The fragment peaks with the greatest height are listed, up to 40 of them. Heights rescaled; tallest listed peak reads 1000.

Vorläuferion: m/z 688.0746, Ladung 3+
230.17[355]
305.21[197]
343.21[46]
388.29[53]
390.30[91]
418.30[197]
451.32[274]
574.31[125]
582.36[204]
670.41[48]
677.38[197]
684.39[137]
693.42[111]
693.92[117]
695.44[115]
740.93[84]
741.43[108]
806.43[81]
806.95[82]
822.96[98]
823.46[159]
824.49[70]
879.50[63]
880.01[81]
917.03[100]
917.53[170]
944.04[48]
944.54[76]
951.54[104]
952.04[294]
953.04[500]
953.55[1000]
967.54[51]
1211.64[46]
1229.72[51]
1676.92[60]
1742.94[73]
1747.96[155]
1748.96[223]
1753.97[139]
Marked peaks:
  451.32 y1
  582.36 y2
  695.44 y3
  824.49 y4
  693.42 y6 2+
  822.96 y9 2+
  418.30 b1
  677.38 b4
  684.39 b7 2+
  740.93 b8 2+
  390.30 a1
  305.21 cleaved tag
  693.92 y6 2+ 13C
  741.43 b8 2+ 13C
  823.46 y9 2+ 13C
Rank 1: [TMTpro]-LGSDEK[TMTpro]EIMK[TMTpro]
Match confidence: 0.99
Molecular formula: C72[13C]21H159N15[15N]6O27S | Precursor error: +2.8 ppm | Share of listed intensity explained: 35% | Backbone bonds with an ion: 6 of 9 | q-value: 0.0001 | Organism: Mus musculus | Order taken from the database: G2-D4, E5-K6

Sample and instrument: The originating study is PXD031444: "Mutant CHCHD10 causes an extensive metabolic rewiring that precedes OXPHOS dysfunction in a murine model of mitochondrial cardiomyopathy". The sample was sourced from Mus musculus. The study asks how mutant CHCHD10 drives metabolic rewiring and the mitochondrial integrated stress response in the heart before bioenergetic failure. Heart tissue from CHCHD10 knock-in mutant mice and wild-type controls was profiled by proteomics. Sample conditions: material: heart. Proteolysis: trypsin. MS instrument: Orbitrap Fusion Lumos | fragmentation: HCD.